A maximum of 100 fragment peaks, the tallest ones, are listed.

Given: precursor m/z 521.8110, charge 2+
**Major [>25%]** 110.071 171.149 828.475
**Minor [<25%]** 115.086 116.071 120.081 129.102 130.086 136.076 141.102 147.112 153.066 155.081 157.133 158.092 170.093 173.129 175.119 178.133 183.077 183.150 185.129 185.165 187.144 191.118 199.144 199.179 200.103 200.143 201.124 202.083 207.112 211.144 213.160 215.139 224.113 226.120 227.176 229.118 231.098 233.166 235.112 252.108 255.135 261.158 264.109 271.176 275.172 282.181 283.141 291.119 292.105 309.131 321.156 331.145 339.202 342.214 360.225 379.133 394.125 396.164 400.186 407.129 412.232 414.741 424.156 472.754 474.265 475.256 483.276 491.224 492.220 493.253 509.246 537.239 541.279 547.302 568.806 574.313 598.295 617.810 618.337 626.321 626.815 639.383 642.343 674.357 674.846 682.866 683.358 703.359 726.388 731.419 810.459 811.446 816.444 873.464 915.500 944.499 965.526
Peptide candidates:
1) ILLEVDGGVK (0.90)
Chemical formula: C47H83N11O15
Monoisotopic mass: 1041.6070 Da
Error: +0.4 ppm
Share of listed intensity explained: 9%
Order taken from the database: G7-V9
Explained peaks:
129.10,y1-H2O+
130.09,y1-NH3+
147.11,y1+
199.18,a2+
227.18,b2+
342.21,y4-H2O+
360.23,y4+
475.26,y5+
574.31,y6+
703.36,y7+
816.44,y8+
Likely interfering peptide: VVLDGNHPLAGMALR (3+), giving y1+ 175.12, b2+ 199.14, y5+ 547.30, y6+ 618.34, y7+ 731.42, y8+ 828.48, y9+ 965.53

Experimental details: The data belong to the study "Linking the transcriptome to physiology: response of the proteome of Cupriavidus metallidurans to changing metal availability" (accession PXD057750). Biological source: Cupriavidus metallidurans CH34. Experimental condition: medium: Tris-buffered mineral salt medium with sodium gluconate. The peptides result from digestion with trypsin. For these measurements the instrument was Orbitrap Exploris 480 and fragmentation was done by HCD.